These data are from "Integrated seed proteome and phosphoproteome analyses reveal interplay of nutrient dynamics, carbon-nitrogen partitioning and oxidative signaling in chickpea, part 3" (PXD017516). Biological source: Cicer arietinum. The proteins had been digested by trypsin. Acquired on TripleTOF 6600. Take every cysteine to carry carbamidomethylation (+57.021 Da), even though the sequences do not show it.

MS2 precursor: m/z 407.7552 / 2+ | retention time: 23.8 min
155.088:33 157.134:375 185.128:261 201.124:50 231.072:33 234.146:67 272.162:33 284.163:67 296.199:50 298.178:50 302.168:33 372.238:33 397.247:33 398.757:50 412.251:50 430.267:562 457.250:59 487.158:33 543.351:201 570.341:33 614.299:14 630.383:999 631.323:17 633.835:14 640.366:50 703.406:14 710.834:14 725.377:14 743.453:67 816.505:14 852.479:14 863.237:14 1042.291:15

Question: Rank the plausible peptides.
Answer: ALSLPVSK
P(correct): 0.99

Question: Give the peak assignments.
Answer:
- 157.134: a2
- 185.128: b2
- 201.124: int(LS)
- 234.146: y2
- 272.162: b3
- 284.163: int(PVS)
- 298.178: int(SLP)
- 372.238: y7^2+
- 397.247: int(SLPV)
- 398.757: precursor-H2O^2+
- 412.251: y4-H2O
- 430.267: y4
- 543.351: y5
- 630.383: y6